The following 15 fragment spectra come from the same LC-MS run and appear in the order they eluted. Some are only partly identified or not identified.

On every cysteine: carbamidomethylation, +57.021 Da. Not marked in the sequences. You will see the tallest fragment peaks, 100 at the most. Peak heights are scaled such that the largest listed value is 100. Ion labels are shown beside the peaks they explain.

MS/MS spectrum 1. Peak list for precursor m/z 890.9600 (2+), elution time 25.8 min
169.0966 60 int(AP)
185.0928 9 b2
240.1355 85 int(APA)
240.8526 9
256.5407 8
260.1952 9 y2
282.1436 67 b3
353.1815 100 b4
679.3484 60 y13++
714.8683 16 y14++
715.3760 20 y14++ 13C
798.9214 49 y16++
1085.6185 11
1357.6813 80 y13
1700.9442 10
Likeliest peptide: (+42.01)-AAPAAPAAEEKGSEAQLK
Confidence: 90%
Also possible: n/a
Mods: acetylation on the N-terminus | Bonds covered: 5 of 17 | Stretches of unproven order: A1-A2, P6-Q16, L17-K18

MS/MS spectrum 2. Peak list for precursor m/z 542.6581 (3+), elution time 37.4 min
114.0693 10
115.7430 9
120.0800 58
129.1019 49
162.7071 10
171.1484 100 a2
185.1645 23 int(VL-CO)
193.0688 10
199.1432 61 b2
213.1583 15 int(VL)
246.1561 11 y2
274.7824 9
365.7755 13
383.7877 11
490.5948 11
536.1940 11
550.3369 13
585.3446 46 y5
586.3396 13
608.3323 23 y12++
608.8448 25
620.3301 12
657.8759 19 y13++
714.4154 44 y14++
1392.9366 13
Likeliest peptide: VVLVTSGGTKVPLEAR
Confidence: 90%
Also possible: n/a
Mods: none | Bonds covered: 5 of 15 | Stretches of unproven order: T5-V11, P12-E14, A15-R16

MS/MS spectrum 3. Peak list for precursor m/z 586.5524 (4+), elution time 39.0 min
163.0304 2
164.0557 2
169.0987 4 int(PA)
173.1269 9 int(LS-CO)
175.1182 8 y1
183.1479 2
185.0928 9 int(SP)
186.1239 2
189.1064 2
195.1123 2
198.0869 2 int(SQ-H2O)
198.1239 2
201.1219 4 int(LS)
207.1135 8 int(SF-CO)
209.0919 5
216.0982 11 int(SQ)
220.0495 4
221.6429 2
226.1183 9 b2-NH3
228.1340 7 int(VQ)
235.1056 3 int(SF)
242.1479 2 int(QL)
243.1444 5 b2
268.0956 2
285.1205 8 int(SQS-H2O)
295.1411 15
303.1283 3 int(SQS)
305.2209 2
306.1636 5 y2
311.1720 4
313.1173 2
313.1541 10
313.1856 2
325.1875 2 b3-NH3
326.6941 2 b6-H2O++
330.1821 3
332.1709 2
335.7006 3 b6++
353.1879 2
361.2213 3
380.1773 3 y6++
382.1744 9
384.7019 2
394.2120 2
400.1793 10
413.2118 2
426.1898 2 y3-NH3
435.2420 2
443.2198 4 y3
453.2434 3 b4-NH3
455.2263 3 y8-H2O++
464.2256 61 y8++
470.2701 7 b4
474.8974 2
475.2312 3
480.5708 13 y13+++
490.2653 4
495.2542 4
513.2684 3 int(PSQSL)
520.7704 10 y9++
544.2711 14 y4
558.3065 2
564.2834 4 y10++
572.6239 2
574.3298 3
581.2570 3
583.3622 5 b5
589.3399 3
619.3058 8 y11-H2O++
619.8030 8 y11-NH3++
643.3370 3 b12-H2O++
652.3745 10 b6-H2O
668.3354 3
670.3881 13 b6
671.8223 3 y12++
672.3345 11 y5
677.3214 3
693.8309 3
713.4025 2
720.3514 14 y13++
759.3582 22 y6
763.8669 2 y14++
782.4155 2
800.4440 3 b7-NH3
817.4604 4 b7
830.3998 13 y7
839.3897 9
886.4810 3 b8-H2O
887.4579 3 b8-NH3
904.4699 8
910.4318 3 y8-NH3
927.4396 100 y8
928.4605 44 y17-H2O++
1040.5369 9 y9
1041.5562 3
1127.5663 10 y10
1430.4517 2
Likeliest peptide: NKVQLSFSPSQSLPASQTHMR
Confidence: 99%
Also possible: n/a
Mods: none | Bonds covered: 17 of 20 | Stretches of unproven order: N1-K2, V3-Q4, S10-Q11

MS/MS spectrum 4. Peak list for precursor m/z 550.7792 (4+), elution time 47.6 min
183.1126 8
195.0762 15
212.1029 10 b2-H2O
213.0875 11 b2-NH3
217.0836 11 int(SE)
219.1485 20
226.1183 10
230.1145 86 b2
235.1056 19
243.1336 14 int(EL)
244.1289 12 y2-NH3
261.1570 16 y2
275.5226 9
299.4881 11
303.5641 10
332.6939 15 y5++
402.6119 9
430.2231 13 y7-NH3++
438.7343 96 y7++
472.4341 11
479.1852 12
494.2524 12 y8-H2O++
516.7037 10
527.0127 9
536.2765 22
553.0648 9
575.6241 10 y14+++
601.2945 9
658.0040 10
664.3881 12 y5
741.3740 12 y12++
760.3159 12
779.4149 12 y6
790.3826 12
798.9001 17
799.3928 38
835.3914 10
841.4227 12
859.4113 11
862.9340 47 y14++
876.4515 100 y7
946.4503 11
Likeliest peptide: TQVFKDFSELEPDKFQNK
Confidence: 90%
Also possible: n/a
Mods: none | Bonds covered: 7 of 17 | Stretches of unproven order: T1-Q2, V3-F4, K5-D6, F7-E11, K14-Q16, N17-K18

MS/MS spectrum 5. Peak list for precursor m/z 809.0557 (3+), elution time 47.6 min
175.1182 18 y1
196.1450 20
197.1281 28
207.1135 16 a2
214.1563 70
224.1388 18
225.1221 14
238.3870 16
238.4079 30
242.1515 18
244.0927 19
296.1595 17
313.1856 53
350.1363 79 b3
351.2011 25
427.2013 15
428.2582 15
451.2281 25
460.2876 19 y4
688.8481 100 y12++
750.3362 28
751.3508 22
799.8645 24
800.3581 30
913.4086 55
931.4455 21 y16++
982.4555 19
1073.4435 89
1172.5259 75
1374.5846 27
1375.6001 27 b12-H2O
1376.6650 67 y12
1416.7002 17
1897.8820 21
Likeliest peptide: YADLTEDQLPSCESLKDTIAR
Confidence: 85%
Also possible: n/a
Mods: only the fixed ones | Bonds covered: 5 of 20 | Stretches of unproven order: Y1-D3, L4-T5, E6-L9, P10-D17, T18-A20

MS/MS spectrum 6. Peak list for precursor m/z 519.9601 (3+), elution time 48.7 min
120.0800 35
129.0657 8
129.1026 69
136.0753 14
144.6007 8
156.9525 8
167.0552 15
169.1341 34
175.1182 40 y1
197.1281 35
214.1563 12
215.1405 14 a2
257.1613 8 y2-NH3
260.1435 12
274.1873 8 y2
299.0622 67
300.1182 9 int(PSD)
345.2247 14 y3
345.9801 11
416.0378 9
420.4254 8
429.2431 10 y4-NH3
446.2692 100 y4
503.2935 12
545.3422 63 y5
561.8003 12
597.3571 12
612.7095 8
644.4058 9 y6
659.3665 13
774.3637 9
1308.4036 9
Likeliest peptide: ELMKLPSDVVTAVR
Confidence: 90%
Also possible: n/a
Mods: none | Bonds covered: 6 of 13 | Stretches of unproven order: E1-D8

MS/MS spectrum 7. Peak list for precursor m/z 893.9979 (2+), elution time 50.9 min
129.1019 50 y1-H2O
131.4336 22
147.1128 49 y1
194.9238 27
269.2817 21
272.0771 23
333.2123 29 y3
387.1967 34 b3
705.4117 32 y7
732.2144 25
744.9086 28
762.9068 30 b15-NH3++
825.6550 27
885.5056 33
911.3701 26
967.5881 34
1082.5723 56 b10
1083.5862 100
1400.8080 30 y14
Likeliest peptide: (+42.01)-TSRPVTLGIDLGTTSVK
Confidence: 90%
Also possible: n/a
Mods: acetylation on the N-terminus | Bonds covered: 4 of 16 | Stretches of unproven order: T1-R3, P4-D10, L11-T14, S15-V16

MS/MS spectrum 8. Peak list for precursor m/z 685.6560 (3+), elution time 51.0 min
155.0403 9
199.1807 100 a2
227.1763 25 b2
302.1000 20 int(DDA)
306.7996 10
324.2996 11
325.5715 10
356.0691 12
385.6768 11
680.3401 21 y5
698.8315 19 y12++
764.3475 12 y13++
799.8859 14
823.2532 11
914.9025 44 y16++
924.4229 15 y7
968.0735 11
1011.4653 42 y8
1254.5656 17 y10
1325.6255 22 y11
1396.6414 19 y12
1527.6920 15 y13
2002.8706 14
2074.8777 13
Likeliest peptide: LLDDAMAADKSDEWFATR
Confidence: 90%
Also possible: n/a
Mods: none | Bonds covered: 8 of 17 | Stretches of unproven order: D3-A5, D9-K10, D12-E13, W14-R18

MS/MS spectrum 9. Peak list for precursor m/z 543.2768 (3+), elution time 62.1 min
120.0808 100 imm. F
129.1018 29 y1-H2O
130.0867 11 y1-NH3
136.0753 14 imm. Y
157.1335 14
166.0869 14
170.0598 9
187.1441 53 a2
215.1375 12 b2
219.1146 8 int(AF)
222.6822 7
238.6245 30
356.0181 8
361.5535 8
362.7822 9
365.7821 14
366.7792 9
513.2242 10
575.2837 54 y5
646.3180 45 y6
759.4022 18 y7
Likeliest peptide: TLMAYAFALAGNQEK
Confidence: 90%
Also possible: n/a
Mods: none | Bonds covered: 4 of 14 | Stretches of unproven order: T1-L2, M3-A8, G11-K15

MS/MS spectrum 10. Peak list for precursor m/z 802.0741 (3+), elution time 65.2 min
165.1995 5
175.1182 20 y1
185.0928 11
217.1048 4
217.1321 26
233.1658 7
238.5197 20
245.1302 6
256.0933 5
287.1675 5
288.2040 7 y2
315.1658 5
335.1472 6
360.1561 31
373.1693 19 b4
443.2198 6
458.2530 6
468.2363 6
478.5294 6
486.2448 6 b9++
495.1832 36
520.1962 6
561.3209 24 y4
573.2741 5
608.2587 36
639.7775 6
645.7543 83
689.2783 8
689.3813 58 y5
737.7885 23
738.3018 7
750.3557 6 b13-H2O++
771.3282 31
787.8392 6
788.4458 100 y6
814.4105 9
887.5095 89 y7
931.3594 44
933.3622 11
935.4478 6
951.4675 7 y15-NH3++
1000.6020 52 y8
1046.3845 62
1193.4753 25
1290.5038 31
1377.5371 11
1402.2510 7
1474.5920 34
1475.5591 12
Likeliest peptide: VGTDIQDNKCSWLVVQCLLR
Confidence: 90%
Also possible: n/a
Mods: only the fixed ones | Bonds covered: 9 of 19 | Stretches of unproven order: V1-D4, I5-K9, C10-W12, C17-L18
Probable co-eluting peptide: FLQNSLGAVPSPFDCYLCCR [z=3] - 495.1832: y3; 771.3282: y5; 931.3594: y6; 1046.3845: y7; 1290.5038: y9; 1377.5371: y10; 1474.5920: y11

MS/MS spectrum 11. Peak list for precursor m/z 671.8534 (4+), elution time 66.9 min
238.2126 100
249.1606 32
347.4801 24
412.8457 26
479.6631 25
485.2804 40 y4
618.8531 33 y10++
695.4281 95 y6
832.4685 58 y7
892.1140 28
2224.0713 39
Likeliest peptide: GLGFDATCSLVVLDKEFHPLPVNR
Confidence: 60%
Also possible: n/a

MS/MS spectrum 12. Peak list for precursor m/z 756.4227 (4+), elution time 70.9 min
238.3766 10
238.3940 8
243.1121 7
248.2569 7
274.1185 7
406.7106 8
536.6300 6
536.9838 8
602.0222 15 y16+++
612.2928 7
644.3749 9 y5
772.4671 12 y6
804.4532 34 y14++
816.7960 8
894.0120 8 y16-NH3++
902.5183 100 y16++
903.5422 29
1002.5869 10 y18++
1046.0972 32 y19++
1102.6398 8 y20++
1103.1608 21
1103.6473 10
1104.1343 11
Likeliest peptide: TAIGSFNGALSTVPVHNLGTTVIKEVLQR
Confidence: 90%
Also possible: n/a
Mods: none | Bonds covered: 7 of 28 | Stretches of unproven order: T1-A9, T12-V13, P14-V15, H16-I23, E25-R29

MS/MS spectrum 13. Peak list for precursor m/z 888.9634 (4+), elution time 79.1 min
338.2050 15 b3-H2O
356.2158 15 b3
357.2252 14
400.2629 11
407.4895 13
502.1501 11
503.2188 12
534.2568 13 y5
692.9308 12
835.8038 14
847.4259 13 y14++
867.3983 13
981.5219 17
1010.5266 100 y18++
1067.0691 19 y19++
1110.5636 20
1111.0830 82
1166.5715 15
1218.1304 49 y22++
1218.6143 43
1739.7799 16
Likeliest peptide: ELLFSVDNSISQSIGGVILFHETLYQKDSQGK
Confidence: 60%
Also possible: n/a

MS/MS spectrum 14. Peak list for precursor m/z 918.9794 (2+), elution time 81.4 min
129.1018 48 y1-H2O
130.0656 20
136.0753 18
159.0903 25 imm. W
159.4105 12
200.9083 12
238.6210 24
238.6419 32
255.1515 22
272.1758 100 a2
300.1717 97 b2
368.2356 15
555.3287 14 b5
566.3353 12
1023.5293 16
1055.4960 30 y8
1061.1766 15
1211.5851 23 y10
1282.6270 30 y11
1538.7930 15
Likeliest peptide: WLLAAAGVEFEENFLK
Confidence: 90%
Also possible: n/a
Mods: none | Bonds covered: 4 of 15 | Stretches of unproven order: W1-L2, L3-A5, G7-V8, E9-K16

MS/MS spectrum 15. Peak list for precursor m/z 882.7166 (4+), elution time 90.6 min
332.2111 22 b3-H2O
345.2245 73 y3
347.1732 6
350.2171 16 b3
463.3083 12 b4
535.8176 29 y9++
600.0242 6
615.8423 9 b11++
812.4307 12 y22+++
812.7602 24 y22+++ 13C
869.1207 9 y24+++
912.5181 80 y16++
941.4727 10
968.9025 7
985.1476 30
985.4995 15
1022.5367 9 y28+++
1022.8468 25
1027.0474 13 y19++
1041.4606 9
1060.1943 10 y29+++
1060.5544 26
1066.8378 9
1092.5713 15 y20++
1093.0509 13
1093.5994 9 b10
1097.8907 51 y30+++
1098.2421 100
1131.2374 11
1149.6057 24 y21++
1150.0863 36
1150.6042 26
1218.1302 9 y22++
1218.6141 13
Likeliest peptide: HVIIIMTDGLHNMGGDPVTVIEDIRDLLDIGR
Confidence: 90%
Also possible: n/a
Mods: none | Bonds covered: 11 of 31 | Stretches of unproven order: H1-V2, I5-D8, G9-L10, G14-D16, P17-D23, I24-D29, I30-R32

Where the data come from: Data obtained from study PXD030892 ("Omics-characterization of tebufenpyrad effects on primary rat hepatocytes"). Sampled organism(s): Rattus norvegicus. The study examines how the pesticide and mitochondrial complex I inhibitor tebufenpyrad affects liver cells using proteomics. Primary rat hepatocytes were exposed for 24 hours to tebufenpyrad or a DMSO solvent control in triplicate, and both cell lysates and culture media (secretome) were analysed. The sample: treatment: vehicle (DMSO); dose: 0 µM (1% DMSO); time: 24 h. Protein digestion was performed with trypsin. Which instrument? Q Exactive.